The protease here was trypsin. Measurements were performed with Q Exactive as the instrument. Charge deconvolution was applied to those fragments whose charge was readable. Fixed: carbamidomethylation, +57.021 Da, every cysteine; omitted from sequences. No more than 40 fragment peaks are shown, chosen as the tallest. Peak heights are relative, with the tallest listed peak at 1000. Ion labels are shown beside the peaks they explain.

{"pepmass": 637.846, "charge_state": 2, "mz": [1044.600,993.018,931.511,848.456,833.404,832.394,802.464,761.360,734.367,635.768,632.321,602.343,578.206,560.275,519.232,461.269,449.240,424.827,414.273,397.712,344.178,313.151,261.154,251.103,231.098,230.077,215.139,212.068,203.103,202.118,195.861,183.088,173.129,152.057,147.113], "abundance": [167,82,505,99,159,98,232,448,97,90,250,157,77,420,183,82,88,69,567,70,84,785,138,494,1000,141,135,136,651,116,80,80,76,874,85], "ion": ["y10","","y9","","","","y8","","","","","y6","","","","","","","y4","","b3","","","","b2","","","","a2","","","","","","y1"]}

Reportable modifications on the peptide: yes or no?
None to report.

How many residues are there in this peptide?
12 residues in total.

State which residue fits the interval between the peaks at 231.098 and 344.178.
Peak-to-peak difference 113.080; matches leucine or isoleucine (L/I), residue mass 113.084.

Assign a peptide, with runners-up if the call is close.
{"TEIESISTPGLK": "99%"}

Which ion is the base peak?
Ion b2 is the peak at m/z 231.098: the first 2 residues (TE), charge 1+.

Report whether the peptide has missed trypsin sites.
No.

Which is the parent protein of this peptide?
SWI/SNF complex subunit SMARCC2 (swsn-1, H8ESF3), residues 224 to 235.